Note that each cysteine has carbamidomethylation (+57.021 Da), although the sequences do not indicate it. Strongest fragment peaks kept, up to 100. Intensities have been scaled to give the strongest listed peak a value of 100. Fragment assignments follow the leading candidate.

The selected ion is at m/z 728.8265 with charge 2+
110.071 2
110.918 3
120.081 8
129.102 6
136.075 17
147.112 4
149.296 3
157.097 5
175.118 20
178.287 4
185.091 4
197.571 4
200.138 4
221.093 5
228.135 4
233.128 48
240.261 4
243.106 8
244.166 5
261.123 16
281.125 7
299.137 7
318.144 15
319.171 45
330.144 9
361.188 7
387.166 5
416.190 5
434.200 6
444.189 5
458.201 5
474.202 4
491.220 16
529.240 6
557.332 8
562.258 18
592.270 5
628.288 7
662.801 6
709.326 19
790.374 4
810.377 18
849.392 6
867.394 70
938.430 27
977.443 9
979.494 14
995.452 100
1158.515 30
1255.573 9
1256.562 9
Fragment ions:
175.118  y1+
319.171  y3+
434.200  y4+
491.220  y5+
562.258  y6+
709.326  y7+
810.377  y8+
867.394  y9+
938.430  y10+
995.452  y11+
1158.515  y12+
1255.573  y13+
628.288  y13++
299.137  b4+
416.190  y4-H2O+
849.392  y9-H2O+
977.443  y11-H2O+
662.801  y14-H2O++
281.125  b4-H2O+
444.189  b5-H2O+
157.097  int. SP-CO
185.091  int. SP
221.093  int. YG
233.128  int. PY-CO
261.123  int. PY
318.144  int. PYG
120.081  imm. F
136.075  imm. Y
Peptide call: GGSPYGAGTFAGDGSR
ID confidence: 0.99
Other contenders: none found
Modifications: none
Mass error: +0.4 ppm
Matched intensity: 81%
Backbone bonds with an ion: 12 of 15

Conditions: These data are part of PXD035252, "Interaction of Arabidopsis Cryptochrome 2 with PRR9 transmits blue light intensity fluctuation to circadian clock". Sample species: Arabidopsis thaliana. Sample details: genotype: PRR9:PRR9-GFP transgenic; material: seedlings; treatment: blue light 40 µmol m-2 s-1; time: 5 h blue light from ZT0 (ZT5); medium: MS medium with 3% sucrose; extract: GFP-Trap immunoprecipitation of PRR9-GFP, on-bead trypsin digest. The peptides come from proteins digested with trypsin. The peptide ions were fragmented by HCD; the mass spectrometer was Orbitrap Fusion Lumos.